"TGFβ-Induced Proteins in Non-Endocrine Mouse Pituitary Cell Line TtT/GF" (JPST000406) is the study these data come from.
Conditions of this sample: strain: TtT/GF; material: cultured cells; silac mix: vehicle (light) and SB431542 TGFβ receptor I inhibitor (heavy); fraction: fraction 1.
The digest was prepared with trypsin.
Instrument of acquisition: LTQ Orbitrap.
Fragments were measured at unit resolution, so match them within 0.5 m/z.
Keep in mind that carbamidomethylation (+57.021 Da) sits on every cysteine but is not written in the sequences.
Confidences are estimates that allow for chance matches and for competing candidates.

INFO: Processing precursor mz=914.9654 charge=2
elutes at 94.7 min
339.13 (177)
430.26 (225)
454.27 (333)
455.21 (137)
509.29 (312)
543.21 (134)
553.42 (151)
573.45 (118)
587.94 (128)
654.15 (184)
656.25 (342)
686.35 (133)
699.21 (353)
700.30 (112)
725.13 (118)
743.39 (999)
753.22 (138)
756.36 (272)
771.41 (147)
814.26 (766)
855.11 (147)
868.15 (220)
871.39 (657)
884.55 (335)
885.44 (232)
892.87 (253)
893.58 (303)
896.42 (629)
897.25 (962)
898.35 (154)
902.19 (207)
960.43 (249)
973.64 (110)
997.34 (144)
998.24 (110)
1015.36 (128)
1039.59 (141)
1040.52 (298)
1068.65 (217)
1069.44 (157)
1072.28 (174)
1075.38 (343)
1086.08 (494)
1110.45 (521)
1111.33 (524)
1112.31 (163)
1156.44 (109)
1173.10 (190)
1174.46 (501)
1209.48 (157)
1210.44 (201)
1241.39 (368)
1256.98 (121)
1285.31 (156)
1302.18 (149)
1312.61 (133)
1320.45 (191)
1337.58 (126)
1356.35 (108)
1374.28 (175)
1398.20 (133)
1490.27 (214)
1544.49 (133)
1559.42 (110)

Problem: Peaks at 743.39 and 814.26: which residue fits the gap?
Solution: Delta = 70.87; match: alanine (A) (residue mass 71.04).

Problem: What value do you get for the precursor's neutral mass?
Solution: 1827.916 Da, i.e. (m/z − 1.00728) × 2.

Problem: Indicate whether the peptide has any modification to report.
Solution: Yes, list a heavy SILAC label on R18.

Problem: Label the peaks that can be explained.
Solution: y3 (339.13) | y5 (509.29) | b6 (587.94) | y6 (656.25) | y7 (743.39) | y8 (814.26) | b9 (902.19) | b10-H2O (997.34) | b10-H2O iso1 (998.24) | b10 (1015.36) | y10 (1040.52) | b12-NH3 (1156.44) | y12 (1241.39) | y13 (1312.61) | b13 (1320.45)

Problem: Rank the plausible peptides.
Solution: GDTDQASNILASFGLSAR[+6.0201] [firm]

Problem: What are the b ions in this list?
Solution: b6, b9, b10 and b13.